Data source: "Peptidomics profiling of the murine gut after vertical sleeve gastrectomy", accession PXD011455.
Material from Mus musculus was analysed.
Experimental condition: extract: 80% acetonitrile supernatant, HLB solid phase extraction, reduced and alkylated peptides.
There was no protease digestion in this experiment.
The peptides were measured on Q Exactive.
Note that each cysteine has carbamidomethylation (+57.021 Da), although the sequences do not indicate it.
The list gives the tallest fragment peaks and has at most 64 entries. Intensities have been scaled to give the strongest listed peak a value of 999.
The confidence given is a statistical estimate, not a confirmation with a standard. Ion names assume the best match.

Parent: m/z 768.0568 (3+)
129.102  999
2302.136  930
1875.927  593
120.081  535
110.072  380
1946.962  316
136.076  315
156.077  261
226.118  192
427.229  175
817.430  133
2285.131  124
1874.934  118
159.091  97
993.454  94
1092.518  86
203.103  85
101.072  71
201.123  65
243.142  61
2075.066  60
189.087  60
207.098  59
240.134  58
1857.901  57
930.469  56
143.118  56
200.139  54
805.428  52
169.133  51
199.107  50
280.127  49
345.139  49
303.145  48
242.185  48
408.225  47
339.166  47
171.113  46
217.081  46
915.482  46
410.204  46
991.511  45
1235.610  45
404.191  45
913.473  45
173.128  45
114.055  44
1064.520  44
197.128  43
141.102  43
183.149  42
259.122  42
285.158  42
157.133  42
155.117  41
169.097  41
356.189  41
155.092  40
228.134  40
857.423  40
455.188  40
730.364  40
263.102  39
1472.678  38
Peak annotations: 156.077 is y1 +H, 303.145 is y2 +F, 404.191 is y3 +T, 1875.927 is y16, 1946.962 is y17 +A, 2075.066 is y18 +K, 114.055 is b1 +[+42.0106]-A, 356.189 is b3 +NK, 427.229 is b4 +A, 1857.901 is y16-H2O, 339.166 is b3-NH3, 410.204 is b4-NH3, 991.511 is b18-H2O²⁺, 2302.136 is prec, 101.072 is Imm-Q, 110.072 is Imm-H, 120.081 is Imm-F
First choice: [+42.0106]-ANKAPSQMERSITTIIDTFH
P(correct): 90%
Molecular formula: C99H160N28O33S
Observed mass: 2301.149 Da